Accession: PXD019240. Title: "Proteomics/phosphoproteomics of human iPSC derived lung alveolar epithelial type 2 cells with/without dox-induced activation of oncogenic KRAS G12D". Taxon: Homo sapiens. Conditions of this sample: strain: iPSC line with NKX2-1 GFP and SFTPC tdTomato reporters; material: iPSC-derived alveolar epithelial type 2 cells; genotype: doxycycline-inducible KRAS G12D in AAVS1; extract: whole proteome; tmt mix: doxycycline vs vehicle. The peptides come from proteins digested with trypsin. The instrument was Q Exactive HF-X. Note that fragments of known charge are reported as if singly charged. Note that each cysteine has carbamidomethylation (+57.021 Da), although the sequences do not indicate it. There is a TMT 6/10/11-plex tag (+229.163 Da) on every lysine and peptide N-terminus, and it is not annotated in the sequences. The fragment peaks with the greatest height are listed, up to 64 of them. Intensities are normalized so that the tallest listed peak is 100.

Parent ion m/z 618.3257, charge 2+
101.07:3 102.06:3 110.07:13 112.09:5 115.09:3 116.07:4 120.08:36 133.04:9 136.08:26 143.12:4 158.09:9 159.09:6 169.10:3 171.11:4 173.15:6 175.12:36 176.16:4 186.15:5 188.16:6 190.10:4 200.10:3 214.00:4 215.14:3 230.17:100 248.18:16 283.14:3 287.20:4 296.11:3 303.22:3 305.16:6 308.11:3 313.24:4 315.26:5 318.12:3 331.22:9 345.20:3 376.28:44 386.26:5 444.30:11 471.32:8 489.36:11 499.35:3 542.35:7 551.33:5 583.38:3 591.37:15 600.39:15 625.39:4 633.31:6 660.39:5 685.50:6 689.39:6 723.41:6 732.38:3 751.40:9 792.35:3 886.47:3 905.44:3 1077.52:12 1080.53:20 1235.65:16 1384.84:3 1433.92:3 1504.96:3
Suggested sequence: TLFCYFR
Match confidence: good
Share of listed intensity explained: 50%
Cleavages seen: 5 of 6
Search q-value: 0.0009
From protein: Poly(ADP-ribose) glycohydrolase (PARG, Q86W56)
Order not shown by the fragments: Y5-F6
Fragment ions:
112.09 → Imm-R-NH3
120.08 → Imm-F
133.04 → Imm-C(cam)
136.08 → Imm-Y
158.09 → y1-NH3
175.12 → y1
230.17 → cleaved tag
303.22 → a1
305.16 → y2-NH3
331.22 → b1
444.30 → b2
591.37 → b3
723.41 → a4
751.40 → b4
792.35 → y5
905.44 → y6
1235.65 → precursor